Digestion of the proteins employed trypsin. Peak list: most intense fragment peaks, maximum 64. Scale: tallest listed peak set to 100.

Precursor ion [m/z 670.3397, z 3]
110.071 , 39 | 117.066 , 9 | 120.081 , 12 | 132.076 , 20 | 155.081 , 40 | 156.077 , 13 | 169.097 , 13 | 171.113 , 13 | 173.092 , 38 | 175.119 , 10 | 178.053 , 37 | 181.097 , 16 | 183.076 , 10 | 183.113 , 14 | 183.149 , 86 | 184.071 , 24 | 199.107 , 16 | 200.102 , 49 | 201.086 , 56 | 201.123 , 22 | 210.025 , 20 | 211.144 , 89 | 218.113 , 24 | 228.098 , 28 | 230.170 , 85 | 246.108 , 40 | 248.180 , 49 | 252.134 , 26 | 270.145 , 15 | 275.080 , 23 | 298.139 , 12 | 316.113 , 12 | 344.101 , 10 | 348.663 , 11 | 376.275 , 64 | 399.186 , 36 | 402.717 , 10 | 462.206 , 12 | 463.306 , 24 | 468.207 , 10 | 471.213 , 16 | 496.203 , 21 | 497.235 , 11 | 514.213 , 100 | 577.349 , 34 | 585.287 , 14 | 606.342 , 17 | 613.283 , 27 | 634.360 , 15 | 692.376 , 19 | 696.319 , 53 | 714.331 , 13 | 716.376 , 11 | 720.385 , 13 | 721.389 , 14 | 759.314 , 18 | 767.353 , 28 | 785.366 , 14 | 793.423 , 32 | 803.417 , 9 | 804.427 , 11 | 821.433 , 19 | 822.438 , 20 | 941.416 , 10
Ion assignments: 230.170 = tag ion, 376.275 = y1, 577.349 = y3, 793.423 = y5, 463.306 = y2, 275.080 = b2, 692.376 = y4, 344.101 = b3-H2O
Best hit: NC[Carbamidomethyl]SLAVLNSGSLTDNSK[TMT6plex]
Estimated probability: 85%
Other possibilities: anything else (confidence 15%)
Mods: carbamidomethylation on C2 and a TMT 6/10/11-plex tag on K17
Molecular formula: C79[13C]4H142N23[15N]O31S
Share of listed intensity explained: 17%
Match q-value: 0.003
Neutral mass: 2007.997 Da
Order not fixed by the main ion series: N1-C2, S3-L12